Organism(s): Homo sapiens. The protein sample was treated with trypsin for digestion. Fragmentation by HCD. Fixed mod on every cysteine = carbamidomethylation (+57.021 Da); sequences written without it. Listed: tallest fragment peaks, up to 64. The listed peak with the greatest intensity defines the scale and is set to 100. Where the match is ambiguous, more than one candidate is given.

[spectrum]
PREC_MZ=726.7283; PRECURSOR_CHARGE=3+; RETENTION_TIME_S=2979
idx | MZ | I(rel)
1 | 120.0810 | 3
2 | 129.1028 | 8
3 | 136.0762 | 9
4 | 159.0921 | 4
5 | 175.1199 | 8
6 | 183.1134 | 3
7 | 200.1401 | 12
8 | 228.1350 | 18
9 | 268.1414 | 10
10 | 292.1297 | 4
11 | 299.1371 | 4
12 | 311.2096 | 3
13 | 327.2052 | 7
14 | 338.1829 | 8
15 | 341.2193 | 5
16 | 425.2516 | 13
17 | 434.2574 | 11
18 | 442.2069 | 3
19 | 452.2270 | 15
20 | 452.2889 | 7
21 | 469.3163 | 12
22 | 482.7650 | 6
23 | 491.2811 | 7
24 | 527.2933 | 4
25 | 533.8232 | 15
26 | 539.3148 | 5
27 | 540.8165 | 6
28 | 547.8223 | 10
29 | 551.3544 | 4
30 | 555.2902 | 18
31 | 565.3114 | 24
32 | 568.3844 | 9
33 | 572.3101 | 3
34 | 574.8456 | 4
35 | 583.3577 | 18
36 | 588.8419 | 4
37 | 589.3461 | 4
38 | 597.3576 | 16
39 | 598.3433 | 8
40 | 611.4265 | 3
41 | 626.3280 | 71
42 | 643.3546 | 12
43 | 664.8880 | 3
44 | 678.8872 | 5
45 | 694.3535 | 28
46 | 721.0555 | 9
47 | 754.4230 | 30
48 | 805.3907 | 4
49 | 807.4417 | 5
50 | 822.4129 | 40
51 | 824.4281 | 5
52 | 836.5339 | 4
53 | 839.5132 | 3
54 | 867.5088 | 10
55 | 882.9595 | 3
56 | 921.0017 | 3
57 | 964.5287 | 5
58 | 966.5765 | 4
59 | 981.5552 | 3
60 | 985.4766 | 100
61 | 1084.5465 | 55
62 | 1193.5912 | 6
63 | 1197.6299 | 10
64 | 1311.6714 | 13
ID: (-17.03)-QRSSLAKINIVYQELNYR 99%
PTMs: cyclisation to pyroglutamate on the N-terminus; Chemical formula: C97H156N28O29; Monoisotopic mass: 2177.1593 Da; Matched intensity: 81%; Cleavages seen: 15 of 17
Identified fragments: 136.0762 = immonium Y, 175.1199 = y1, 200.1401 = int AK, 228.1350 = int IN, 268.1414 = b2, 292.1297 = int YQ, 327.2052 = int NIV, 338.1829 = y2, 341.2193 = int INI, 425.2516 = b8-H2O 2+, 434.2574 = b8 2+, 442.2069 = b4, 452.2270 = y3, 469.3163 = int KINI, 482.7650 = b9-NH3 2+, 491.2811 = b9 2+, 527.2933 = a5, 547.8223 = b10 2+, 555.2902 = b5, 565.3114 = y4, 588.8419 = b11-NH3 2+, 589.3461 = b11-NH3 2+ iso1, 597.3576 = b11 2+, 626.3280 = b6, 678.8872 = b12 2+, 694.3535 = y5, 721.0555 = p-NH3 3+, 754.4230 = b7, 805.3907 = y6-NH3, 807.4417 = b14 2+, 822.4129 = y6, 839.5132 = a8, 867.5088 = b8, 921.0017 = b16 2+, 964.5287 = b9-NH3, 981.5552 = b9, 985.4766 = y7, 1084.5465 = y8, 1197.6299 = y9, 1311.6714 = y10